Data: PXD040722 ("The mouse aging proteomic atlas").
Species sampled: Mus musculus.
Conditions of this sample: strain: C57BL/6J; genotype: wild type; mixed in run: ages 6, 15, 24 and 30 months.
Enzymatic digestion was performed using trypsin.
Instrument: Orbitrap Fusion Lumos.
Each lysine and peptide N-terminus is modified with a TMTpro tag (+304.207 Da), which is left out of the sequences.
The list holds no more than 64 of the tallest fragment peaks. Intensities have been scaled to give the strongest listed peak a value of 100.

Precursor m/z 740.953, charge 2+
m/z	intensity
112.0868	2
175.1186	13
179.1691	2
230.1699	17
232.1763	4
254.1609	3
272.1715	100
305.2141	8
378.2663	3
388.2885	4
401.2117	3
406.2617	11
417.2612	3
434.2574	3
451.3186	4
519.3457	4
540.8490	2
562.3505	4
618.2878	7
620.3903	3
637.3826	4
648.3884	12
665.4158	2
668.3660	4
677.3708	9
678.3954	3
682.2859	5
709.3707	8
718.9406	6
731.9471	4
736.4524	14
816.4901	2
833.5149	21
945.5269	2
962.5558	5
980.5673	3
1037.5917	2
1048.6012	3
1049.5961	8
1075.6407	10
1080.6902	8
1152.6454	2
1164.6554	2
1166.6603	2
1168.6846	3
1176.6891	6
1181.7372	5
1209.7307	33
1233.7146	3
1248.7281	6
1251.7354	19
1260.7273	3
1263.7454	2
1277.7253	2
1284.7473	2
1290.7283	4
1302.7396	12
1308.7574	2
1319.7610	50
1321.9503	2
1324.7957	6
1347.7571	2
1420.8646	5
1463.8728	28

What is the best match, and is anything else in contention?
  TLEKEPR	0.99

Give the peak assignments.
175.12 -> y1 +R, 272.17 -> y2 +P, 401.21 -> y3 +E, 833.51 -> y4 +K, 417.26 -> y4²⁺, 962.56 -> y5 +E, 1075.64 -> y6 +L, 406.26 -> b1 +T, 519.35 -> b2 +L, 648.39 -> b3 +E, 1080.69 -> b4 +K, 540.85 -> b4²⁺, 1209.73 -> b5 +E, 254.16 -> y2-H2O, 816.49 -> y4-NH3, 945.53 -> y5-NH3, 378.27 -> a1, 620.39 -> a3, 1181.74 -> a5, 731.95 -> prec-H2O²⁺, 562.35 -> EK internal, 112.09 -> immonium R-NH3, 305.21 -> whole tag

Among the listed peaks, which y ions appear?
y1, y2, y3, y4, y5 and y6.

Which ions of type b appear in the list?
b1, b2, b3, b4 and b5.

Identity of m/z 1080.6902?
For m/z 1080.6902, the assignment is b4: the first 4 residues (TLEK), charge 1+.